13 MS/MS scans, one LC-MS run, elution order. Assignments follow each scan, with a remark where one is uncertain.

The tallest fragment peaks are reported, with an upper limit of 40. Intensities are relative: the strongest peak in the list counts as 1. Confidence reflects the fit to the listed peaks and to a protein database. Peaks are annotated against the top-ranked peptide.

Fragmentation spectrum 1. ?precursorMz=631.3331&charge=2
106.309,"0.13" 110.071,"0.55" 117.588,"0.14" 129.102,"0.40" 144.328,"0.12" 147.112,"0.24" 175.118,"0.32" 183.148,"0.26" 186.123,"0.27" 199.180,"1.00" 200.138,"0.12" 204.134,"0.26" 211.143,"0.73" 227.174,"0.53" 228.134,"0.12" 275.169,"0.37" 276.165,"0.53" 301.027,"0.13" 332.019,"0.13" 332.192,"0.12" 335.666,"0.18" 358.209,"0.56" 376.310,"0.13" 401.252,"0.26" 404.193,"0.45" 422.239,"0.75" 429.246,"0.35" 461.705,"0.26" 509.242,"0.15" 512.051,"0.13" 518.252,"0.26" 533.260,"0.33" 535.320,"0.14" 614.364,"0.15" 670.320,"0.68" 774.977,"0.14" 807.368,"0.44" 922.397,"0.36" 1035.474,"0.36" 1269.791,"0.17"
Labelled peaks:
- imm H, 110.071
- y1, 175.118
- a2, 199.180
- b2, 227.174
- y2, 276.165
- y5++, 335.666
- y6++, 404.193
- y7++, 461.705
- y8-H2O++, 509.242
- y8++, 518.252
- y4, 533.260
- y5, 670.320
- y6, 807.368
- y7, 922.397
- y8, 1035.474
ID: LILDHHQETR
Reliability: 99%
Competing matches: none
Theoretical neutral mass: 1260.6575 Da; Error: -4.6 ppm; Share of listed intensity explained: 50%

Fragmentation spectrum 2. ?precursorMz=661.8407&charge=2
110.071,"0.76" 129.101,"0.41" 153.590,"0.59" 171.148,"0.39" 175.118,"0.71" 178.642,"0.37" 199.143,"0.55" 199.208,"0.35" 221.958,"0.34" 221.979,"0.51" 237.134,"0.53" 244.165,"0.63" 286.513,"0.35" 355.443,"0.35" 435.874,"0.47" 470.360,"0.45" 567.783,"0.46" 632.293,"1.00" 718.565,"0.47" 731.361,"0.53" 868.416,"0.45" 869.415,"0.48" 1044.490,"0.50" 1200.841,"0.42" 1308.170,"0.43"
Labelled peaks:
- imm H, 110.071
- a2, 171.148
- y1, 175.118
- b2, 199.143
- y6, 632.293
- y7, 731.361
- y8, 868.416
- y8 iso1, 869.415
ID: VVANAHVASPSDR
Reliability: 90%
Competing matches: none
Theoretical neutral mass: 1321.6739 Da; Error: -5.3 ppm; Share of listed intensity explained: 39%

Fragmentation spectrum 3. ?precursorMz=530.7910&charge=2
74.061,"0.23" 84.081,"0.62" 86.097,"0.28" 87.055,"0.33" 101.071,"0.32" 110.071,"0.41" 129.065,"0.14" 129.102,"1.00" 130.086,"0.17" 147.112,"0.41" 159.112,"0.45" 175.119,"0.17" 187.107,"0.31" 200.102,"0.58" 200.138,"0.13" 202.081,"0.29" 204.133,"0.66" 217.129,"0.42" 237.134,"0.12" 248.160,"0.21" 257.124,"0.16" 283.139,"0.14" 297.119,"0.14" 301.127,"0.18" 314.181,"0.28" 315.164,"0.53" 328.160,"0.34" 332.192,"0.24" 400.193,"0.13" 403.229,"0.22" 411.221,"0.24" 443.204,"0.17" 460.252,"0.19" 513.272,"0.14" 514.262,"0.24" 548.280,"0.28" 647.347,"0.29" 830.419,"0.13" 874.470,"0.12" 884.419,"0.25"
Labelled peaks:
- imm T, 74.061
- imm K-NH3, 84.081
- imm L/I, 86.097
- imm N, 87.055
- imm H, 110.071
- y1-H2O, 129.102
- y1-NH3, 130.086
- y1, 147.112
- a2, 159.112
- b2, 187.107
- y2, 248.160
- b3-H2O, 283.139
- internal-SNI, 315.164
- internal-VHY, 400.193
- y3, 411.221
- y4, 548.280
- y5, 647.347
- y7, 874.470
ID: VSNIVHYTK
Reliability: 99%
Competing matches: none
Theoretical neutral mass: 1059.5713 Da; Error: -3.6 ppm; Share of listed intensity explained: 53%

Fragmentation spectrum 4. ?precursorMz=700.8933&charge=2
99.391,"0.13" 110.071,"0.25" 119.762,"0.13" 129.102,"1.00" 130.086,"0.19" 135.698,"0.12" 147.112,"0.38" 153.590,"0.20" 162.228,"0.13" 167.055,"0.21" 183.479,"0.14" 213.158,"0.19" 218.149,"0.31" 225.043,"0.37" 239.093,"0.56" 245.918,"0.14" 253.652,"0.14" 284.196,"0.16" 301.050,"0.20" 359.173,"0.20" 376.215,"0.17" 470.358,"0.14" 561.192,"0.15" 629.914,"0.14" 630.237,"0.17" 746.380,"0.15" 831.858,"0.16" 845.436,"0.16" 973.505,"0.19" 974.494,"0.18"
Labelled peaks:
- y1-H2O, 129.102
- y1-NH3, 130.086
- y1, 147.112
- y2, 218.149
- y4, 376.215
- y8, 845.436
- y9, 973.505
ID: KSVIQNNLQSAAK
Reliability: 90%
Competing matches: none
Theoretical neutral mass: 1399.7783 Da; Error: -4.5 ppm; Share of listed intensity explained: 36%

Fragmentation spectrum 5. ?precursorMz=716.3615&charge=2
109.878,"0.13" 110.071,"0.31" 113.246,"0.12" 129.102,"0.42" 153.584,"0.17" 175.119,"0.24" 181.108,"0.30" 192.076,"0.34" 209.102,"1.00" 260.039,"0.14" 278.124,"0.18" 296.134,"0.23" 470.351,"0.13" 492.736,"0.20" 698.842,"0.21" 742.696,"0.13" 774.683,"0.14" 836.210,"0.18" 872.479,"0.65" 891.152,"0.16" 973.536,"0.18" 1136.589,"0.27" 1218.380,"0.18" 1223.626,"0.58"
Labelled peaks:
- imm H, 110.071
- y1, 175.119
- a2, 181.108
- b2, 209.102
- b3-H2O, 278.124
- b3, 296.134
- y8, 872.479
- y9, 973.536
- y10, 1136.589
- y11, 1223.626
ID: AHSYTPGLTVTER
Reliability: 90%
Competing matches: none
Theoretical neutral mass: 1430.7154 Da; Error: -4.8 ppm; Share of listed intensity explained: 60%

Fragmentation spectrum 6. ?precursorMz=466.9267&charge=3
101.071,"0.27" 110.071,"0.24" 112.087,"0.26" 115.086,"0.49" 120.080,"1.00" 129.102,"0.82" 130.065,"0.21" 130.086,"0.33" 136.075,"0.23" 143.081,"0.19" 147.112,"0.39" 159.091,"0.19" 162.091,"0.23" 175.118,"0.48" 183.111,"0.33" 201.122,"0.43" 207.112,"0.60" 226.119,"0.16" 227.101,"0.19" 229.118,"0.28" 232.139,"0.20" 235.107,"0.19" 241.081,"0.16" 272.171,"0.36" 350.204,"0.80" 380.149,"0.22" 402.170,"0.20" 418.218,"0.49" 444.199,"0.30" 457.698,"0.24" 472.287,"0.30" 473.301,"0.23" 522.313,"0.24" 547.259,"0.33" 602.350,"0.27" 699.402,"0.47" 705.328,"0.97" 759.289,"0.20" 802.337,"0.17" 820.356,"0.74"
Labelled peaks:
- imm Q, 101.071
- imm R-NH3, 112.087
- a2, 115.086
- y1-H2O, 129.102
- y1-NH3, 130.086
- b2, 143.081
- y1, 147.112
ID: AAQQAAELEALRK
Reliability: 60%
Competing matches: none

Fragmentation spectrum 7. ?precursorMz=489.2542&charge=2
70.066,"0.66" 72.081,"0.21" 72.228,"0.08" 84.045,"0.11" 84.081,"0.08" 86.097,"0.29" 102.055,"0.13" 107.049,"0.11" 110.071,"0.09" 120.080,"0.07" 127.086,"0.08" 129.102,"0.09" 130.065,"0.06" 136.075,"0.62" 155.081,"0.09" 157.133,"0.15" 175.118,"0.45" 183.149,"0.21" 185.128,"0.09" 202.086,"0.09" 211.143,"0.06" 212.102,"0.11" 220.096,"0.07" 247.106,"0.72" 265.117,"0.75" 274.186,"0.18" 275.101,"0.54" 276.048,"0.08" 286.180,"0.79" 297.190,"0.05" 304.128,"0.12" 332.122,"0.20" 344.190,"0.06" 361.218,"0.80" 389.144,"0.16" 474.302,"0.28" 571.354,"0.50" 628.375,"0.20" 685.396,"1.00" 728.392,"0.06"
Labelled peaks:
- imm P, 70.066
- imm V, 72.081
- imm E-H2O, 84.045
- imm L/I, 86.097
- a1, 102.055
- internal-GP-CO, 127.086
- imm Y, 136.075
- internal-GP, 155.081
- y1, 175.118
- internal-PL-CO, 183.149
- internal-PL, 211.143
- internal-GGP, 212.102
- a2, 265.117
- y2, 274.186
- b2-H2O, 275.101
- y5++, 286.180
- b3-H2O, 332.122
- y3-NH3, 344.190
- y3, 361.218
- b4-H2O, 389.144
- y4, 474.302
- y5, 571.354
- y6, 628.375
- y7, 685.396
ID: EYGGPLSVR
Reliability: 99%
Competing matches: none
Theoretical neutral mass: 976.4978 Da; Error: -4.0 ppm; Share of listed intensity explained: 81%

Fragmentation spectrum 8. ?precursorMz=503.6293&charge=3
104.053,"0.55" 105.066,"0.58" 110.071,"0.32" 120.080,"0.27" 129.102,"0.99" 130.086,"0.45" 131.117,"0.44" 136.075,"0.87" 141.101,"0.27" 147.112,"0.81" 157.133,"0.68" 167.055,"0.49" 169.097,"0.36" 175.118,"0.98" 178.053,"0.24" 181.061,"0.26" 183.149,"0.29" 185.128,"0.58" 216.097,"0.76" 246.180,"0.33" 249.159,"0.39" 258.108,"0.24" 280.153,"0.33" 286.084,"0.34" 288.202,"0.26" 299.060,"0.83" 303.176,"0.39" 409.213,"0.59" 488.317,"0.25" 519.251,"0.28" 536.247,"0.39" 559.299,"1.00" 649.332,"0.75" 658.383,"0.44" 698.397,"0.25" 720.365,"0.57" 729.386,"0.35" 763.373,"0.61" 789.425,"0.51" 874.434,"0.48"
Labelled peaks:
- y1-H2O, 129.102
- y1-NH3, 130.086
- y1, 147.112
- a2, 157.133
- b2, 185.128
- y2, 246.180
- y14++, 698.397
ID: IAAGEVVERPAAVVK
Reliability: 90%
Competing matches: none
Theoretical neutral mass: 1507.8722 Da; Error: -4.1 ppm; Share of listed intensity explained: 21%

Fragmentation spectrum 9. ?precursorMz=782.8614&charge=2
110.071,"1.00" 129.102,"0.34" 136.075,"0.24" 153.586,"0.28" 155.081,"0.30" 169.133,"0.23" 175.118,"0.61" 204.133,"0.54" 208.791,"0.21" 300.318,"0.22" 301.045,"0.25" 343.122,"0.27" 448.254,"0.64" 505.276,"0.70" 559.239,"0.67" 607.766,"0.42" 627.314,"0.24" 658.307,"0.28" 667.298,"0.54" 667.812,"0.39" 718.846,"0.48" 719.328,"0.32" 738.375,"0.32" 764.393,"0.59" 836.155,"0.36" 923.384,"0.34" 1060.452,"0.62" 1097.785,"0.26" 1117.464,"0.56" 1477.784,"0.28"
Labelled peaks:
- imm H, 110.071
- y1-H2O, 129.102
- imm Y, 136.075
- internal-GP, 155.081
- y2, 204.133
- y4, 448.254
- y5, 505.276
- b9++, 559.239
- b10++, 607.766
- b7, 923.384
- b8, 1060.452
- b9, 1117.464
ID: EYRDMVEHGPFGK
Reliability: 90%
Competing matches: none
Theoretical neutral mass: 1563.7140 Da; Error: -3.7 ppm; Share of listed intensity explained: 51%

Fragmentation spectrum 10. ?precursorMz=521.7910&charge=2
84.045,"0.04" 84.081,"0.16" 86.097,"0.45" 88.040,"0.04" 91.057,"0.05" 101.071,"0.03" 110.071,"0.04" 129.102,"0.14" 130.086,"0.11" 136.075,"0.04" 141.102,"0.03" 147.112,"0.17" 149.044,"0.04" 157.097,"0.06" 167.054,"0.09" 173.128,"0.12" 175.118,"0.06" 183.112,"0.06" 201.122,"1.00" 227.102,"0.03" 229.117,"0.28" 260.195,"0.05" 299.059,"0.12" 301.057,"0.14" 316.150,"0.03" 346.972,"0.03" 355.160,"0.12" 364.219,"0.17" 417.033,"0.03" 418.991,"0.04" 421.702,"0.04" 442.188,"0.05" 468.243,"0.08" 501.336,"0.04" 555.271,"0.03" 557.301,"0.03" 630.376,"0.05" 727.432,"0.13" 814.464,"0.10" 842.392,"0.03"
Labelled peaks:
- imm E-H2O, 84.045
- imm K-NH3, 84.081
- imm L/I, 86.097
- a1, 88.040
- imm Q, 101.071
- y1-H2O, 129.102
- y1-NH3, 130.086
- y1, 147.112
- a2, 201.122
- internal-PE, 227.102
- b2, 229.117
- y2, 260.195
- b3, 316.150
- internal-PEQ, 355.160
- y6++, 364.219
- internal-SPEQ, 442.188
- internal-PEQL, 468.243
- y4, 501.336
- y5, 630.376
- y6, 727.432
- y7, 814.464
ID: DLSPEQLLK
Reliability: 99%
Competing matches: none
Theoretical neutral mass: 1041.5706 Da; Error: -3.0 ppm; Share of listed intensity explained: 75%

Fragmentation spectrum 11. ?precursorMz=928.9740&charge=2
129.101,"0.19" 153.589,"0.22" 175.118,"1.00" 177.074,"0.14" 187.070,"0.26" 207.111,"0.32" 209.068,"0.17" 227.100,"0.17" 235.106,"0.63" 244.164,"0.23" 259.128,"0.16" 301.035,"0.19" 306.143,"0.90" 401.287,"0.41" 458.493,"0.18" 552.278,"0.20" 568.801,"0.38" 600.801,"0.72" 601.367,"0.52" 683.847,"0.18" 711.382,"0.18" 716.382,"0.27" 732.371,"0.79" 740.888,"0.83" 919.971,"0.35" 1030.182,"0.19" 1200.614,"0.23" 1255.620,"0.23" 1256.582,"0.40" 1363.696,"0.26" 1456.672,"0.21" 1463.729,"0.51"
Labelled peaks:
- y1, 175.118
- internal-DA, 187.070
- a2, 207.111
- b2, 235.106
- b3, 306.143
- y3, 401.287
- y5, 601.367
- y12-NH3++, 683.847
- y6, 716.382
- y13-NH3++, 732.371
- y13++, 740.888
- parent-H2O++, 919.971
- b12, 1256.582
- b14, 1456.672
- y13-NH3, 1463.729
ID: SFAAPPAEVRDDAELLR
Reliability: 90%
Competing matches: none
Theoretical neutral mass: 1855.9428 Da; Error: -5.0 ppm; Share of listed intensity explained: 65%

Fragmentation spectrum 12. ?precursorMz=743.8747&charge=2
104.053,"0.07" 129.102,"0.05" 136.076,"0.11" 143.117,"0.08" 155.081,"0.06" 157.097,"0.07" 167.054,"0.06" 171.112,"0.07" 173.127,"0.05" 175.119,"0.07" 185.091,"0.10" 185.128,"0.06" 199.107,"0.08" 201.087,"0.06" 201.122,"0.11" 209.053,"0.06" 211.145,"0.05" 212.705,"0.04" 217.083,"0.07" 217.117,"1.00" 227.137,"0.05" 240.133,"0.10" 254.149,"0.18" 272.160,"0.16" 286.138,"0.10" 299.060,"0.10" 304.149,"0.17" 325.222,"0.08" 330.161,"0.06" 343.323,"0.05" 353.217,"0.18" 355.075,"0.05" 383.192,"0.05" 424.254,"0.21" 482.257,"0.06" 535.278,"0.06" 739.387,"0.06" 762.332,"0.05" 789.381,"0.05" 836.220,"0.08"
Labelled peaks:
- imm M, 104.053
- a2, 143.117
- internal-SP-CO, 157.097
- b2, 171.112
- internal-VT-CO, 173.127
- internal-SP, 185.091
- internal-AL, 185.128
- y2-H2O, 199.107
- internal-VT, 201.122
- y2, 217.117
- internal-PAA, 240.133
- b3-H2O, 254.149
- b3, 272.160
- y3-H2O, 286.138
- y3, 304.149
- b4-H2O, 353.217
- internal-PAALA, 424.254
- b5-H2O, 482.257
- b8, 739.387
ID: AVTVEPAALAMESPT
Reliability: 90%
Competing matches: none
Theoretical neutral mass: 1485.7385 Da; Error: -2.5 ppm; Share of listed intensity explained: 69%

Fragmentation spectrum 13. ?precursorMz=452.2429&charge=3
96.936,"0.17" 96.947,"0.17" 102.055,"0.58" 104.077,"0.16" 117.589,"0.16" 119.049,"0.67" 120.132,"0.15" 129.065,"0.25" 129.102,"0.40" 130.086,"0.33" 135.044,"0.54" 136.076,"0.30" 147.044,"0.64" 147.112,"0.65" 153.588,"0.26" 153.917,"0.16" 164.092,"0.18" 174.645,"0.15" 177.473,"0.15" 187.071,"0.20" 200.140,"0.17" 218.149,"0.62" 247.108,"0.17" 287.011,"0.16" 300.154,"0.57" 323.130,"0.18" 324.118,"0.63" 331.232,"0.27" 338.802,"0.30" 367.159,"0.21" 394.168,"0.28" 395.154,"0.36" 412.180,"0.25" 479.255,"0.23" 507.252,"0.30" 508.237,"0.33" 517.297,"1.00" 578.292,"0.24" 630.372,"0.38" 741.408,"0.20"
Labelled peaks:
- imm E, 102.055
- y1-H2O, 129.102
- y1-NH3, 130.086
- y1, 147.112
- internal-DA, 187.071
- y2-H2O, 200.140
- y2, 218.149
- internal-DAL, 300.154
- b3-H2O, 323.130
- b3-NH3, 324.118
- y3, 331.232
- b4-H2O, 394.168
- b4-NH3, 395.154
- b4, 412.180
- b5-H2O, 507.252
- b5-NH3, 508.237
- y5, 517.297
- b6-H2O, 578.292
- y6, 630.372
- y7-H2O, 741.408
ID: QPDALAELGELAK
Reliability: 99%
Competing matches: none
Theoretical neutral mass: 1353.7140 Da; Error: -5.3 ppm; Share of listed intensity explained: 61%

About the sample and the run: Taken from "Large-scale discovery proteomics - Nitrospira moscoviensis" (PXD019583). The sample analysed here came from Nitrospira moscoviensis. Soluble proteins: bead/sonication lysis, TCA precipitation, urea, DTT/IAM, trypsin, high pH RP fractionation (8 fractions). Membranes: French press, ultracentrifugation, DDM solubilisation, LysC/trypsin/chymotrypsin digests, Oasis HLB. Nano-LC DDA on Q Exactive Plus, duplicate injections. Sample details: run type: fraction series; strain: M-1; genome: NZ_CP011801.1; material: cells; medium: NOB mineral salts medium with nitrite; setting: membrane bioreactor, steady state; extract: soluble protein fraction, high pH reversed-phase fractionated; fraction: high pH fraction 3. Enzyme: trypsin.